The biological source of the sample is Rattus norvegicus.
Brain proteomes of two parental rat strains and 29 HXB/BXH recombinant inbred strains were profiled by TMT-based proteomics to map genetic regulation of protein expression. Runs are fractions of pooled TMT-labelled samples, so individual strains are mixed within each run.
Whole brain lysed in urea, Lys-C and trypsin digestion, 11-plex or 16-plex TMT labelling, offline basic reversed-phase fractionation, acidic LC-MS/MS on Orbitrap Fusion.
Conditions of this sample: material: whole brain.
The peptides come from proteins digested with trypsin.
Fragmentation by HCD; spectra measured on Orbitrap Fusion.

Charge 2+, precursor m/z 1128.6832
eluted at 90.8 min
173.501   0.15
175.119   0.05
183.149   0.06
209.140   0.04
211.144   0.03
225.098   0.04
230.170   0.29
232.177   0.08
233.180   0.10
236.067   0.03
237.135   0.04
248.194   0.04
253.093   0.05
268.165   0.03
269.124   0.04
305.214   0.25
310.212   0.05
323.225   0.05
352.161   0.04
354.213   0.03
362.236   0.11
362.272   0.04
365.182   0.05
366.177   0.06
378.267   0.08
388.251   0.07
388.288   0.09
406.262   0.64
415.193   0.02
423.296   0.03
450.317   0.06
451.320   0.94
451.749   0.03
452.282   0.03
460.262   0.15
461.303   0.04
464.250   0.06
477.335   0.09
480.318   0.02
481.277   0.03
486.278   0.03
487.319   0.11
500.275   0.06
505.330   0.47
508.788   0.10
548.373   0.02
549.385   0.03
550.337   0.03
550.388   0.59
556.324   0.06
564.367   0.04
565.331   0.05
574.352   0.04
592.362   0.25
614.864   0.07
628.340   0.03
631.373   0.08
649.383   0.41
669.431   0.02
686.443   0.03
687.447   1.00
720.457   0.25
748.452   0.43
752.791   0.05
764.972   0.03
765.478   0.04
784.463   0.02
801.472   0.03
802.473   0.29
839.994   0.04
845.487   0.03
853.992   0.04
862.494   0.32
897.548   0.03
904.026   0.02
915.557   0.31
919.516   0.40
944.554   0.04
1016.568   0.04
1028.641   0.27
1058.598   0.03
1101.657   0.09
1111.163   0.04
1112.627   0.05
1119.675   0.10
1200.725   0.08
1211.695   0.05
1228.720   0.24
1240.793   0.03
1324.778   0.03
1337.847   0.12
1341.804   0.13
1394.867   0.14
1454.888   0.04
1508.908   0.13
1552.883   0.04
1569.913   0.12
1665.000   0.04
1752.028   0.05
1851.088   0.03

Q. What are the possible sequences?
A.
1) [TMTpro]-TVSGVNGPLVILDHVK[TMTpro] | 0.99

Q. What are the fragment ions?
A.
- int PL-CO, 183.149
- int HV-CO, 209.140
- int PL, 211.144
- int DH-CO, 225.098
- int HV, 237.135
- int DH, 253.093
- int GPL, 268.165
- int NGP, 269.124
- intact tag, 305.214
- int PLV, 310.212
- int DHV, 352.161
- int LDH, 366.177
- a1, 378.267
- b1, 406.262
- int PLVI, 423.296
- y1, 451.320
- a2, 477.335
- b2-H2O, 487.319
- b2, 505.330
- y2, 550.388
- a3, 564.367
- b3-H2O, 574.352
- b3, 592.362
- b4-H2O, 631.373
- b4, 649.383
- y9++, 669.431
- y3, 687.447
- a5, 720.457
- b5, 748.452
- y4-H2O, 784.463
- y4, 802.473
- b14++, 853.992
- b6, 862.494
- y5-H2O, 897.548
- y5, 915.557
- b7, 919.516
- b8, 1016.568
- y6, 1028.641
- b9-NH3, 1112.627
- p-H2O++, 1119.675
- a10, 1200.725
- b10-NH3, 1211.695
- b10, 1228.720
- y8, 1240.793
- b11-NH3, 1324.778
- y9, 1337.847
- b11, 1341.804
- y10, 1394.867
- b12, 1454.888
- y11, 1508.908
- b13-NH3, 1552.883
- b13, 1569.913
- y13, 1665.000
- y14, 1752.028
- y15, 1851.088

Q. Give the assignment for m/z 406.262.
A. m/z 406.262 is b1: the first residue (T), charge 1+.

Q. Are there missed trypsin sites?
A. Missed cleavages: none.

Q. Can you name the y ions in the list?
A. y1, y2, y3, y4, y5, y6, y8, y9, y10, y11, y13, y14 and y15.